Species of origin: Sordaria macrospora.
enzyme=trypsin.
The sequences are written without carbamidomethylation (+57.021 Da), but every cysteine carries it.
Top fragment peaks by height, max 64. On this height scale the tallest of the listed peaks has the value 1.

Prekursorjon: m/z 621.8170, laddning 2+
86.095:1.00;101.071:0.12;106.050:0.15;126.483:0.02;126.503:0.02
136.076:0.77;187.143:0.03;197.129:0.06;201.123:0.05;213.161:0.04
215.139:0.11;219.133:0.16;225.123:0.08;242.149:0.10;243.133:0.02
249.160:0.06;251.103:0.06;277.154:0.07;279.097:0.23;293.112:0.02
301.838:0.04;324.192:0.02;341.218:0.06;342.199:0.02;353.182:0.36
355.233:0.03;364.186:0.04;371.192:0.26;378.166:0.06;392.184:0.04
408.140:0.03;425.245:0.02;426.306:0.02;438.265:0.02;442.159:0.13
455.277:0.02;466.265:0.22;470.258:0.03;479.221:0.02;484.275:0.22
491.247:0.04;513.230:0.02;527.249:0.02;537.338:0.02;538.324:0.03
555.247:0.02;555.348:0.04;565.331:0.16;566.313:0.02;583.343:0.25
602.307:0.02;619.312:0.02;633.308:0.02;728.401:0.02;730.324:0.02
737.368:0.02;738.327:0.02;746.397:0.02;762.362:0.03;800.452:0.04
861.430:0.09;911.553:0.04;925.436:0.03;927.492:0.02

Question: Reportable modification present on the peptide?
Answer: No, there is none to report.

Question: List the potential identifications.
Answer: ELQLVYDYLS (99%)

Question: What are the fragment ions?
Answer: imm(L/I) at 86.095; imm(Y) at 136.076; b3-18 at 353.182; b3 at 371.192; b5 at 583.343; internal YD at 279.097; b4-18 at 466.265; b4 at 484.275; y2 at 219.133; b5-18 at 565.331; y1 at 106.050; internal YDY at 442.159; imm(Q) at 101.071; a2 at 215.139; internal LQ at 242.149; b7 at 861.430; b2-18 at 225.123; internal YL at 277.154; internal YD-28 at 251.103; internal YL-28 at 249.160; internal VYD at 378.166; internal QLV at 341.218; y2-18 at 201.123; internal LVYD at 491.247; y3-18 at 364.186; internal LV at 213.161; a5 at 555.348; internal LQL at 355.233; internal YDYL at 555.247; b2 at 243.133; b5-17 at 566.313; b6-18 at 728.401